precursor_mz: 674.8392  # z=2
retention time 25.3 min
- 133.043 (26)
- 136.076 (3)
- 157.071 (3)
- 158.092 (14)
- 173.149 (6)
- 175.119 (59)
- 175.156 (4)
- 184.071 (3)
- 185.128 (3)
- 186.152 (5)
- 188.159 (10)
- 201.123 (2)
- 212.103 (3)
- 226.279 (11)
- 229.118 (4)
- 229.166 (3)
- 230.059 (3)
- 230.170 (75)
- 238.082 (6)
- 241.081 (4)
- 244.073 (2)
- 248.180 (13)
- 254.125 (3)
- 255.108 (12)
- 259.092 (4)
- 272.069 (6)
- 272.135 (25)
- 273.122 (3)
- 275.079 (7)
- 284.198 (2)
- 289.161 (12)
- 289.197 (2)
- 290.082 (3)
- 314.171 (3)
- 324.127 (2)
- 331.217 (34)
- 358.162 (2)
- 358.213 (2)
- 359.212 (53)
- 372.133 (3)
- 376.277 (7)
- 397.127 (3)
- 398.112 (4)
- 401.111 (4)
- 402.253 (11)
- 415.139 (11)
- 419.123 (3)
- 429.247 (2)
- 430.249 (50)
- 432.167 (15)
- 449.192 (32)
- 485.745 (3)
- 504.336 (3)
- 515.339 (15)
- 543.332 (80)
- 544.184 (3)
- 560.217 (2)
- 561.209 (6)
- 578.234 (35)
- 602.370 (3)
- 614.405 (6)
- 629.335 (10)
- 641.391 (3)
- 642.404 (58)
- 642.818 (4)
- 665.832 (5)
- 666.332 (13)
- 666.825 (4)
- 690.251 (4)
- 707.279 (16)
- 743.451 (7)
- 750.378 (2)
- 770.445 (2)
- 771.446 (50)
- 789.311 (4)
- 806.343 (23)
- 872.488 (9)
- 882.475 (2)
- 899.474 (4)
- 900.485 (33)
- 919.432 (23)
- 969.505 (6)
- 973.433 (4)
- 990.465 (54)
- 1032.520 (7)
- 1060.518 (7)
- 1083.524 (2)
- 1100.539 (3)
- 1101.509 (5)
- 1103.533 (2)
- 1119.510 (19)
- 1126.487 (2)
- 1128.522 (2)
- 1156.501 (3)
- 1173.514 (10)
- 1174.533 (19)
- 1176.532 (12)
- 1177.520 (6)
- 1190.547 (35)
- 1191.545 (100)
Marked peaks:
133.043  Imm-C(cam)
158.092  y1-NH3
175.119  y1
185.128  internal AL
201.123  internal VE-CO
229.118  internal VE
230.170  whole tag
241.081  internal EE-H2O
259.092  internal EE
272.069  internal EC[+57.0215]-H2O
272.135  y2-NH3
275.079  internal C[+57.0215]N
284.198  internal ALV
289.161  y2
290.082  internal EC[+57.0215]
331.217  a1
358.162  internal VEE
359.212  b1
401.111  internal EEC[+57.0215]-H2O
402.253  a2
419.123  internal EEC[+57.0215]
430.249  b2
432.167  y3-NH3
449.192  y3
515.339  a3
543.332  b3
561.209  y4-NH3
578.234  y4
614.405  a4
642.404  b4
665.832  precursor-H2O^2
666.332  precursor-NH3^2
690.251  y5-NH3
707.279  y5
743.451  a5
771.446  b5
789.311  y6-NH3
806.343  y6
872.488  a6
882.475  b6-H2O
900.485  b6
919.432  y7
973.433  y8-NH3
990.465  y8
1032.520  a7
1060.518  b7
Top candidate: [+229.1629]-EALVEEC[+57.0215]NR
Est. probability: 99%
Not ruled out: none
Precursor mass error: -1.3 ppm
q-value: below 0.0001
Protein match: Hepatocyte nuclear factor 1-beta (HNF1B, P35680)
Position in protein: 262-270
Protein's organism: Homo sapiens
Precursor neutral mass: 1347.664 Da

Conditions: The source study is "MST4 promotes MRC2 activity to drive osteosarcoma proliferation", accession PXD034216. The analysed material came from Homo sapiens. Recorded for this sample: strain: SaOS-2; material: osteosarcoma cells; tmt mix: MST4 overexpression and empty vector control, three replicates each. For digestion, trypsin was used. Instrument used: Orbitrap Fusion. Fragmentation used: HCD.